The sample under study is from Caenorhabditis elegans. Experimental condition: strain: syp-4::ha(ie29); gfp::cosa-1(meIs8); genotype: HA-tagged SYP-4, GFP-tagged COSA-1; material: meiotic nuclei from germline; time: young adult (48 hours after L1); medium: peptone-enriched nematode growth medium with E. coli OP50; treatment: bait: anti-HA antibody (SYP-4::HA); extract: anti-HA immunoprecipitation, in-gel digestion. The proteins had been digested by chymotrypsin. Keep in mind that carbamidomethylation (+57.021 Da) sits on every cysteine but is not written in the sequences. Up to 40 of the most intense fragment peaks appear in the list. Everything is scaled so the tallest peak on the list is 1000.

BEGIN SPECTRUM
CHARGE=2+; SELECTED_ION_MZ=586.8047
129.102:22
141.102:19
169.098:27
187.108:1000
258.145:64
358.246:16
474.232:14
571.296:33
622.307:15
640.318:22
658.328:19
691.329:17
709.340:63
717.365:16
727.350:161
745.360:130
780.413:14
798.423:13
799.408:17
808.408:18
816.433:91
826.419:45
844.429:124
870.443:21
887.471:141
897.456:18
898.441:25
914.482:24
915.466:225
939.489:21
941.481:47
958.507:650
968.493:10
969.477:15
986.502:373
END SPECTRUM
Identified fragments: 187.108 [y2] | 258.145 [y3] | 571.296 [b5] | 658.328 [b6] | 745.360 [b7] | 844.429 [b8] | 915.466 [b9] | 986.502 [b10] | 169.098 [y2-H2O] | 640.318 [b6-H2O] | 727.350 [b7-H2O] | 826.419 [b8-H2O] | 897.456 [b9-H2O] | 898.441 [b9-NH3] | 968.493 [b10-H2O] | 969.477 [b10-NH3] | 717.365 [a7] | 816.433 [a8] | 887.471 [a9] | 958.507 [a10]
Potential peptides:
1. RQGQTSSVAAPA, high, 99%
Calculated monoisotopic mass: 1171.5945 Da | Mass error: +0.3 ppm | Matched intensity: 90% | Bond coverage: 6 of 11 | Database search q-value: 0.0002 | Source protein: Probable elongation factor 1-beta/1-delta 2 (eef-1B.2, Q9U2H9) | Residues: 111-122 | Protein's organism: Caenorhabditis elegans | Precursor neutral mass: 1171.595 Da | Peptide ends: one end was not made by the enzyme | Residues whose order the peaks leave open: R1-T5, P11-A12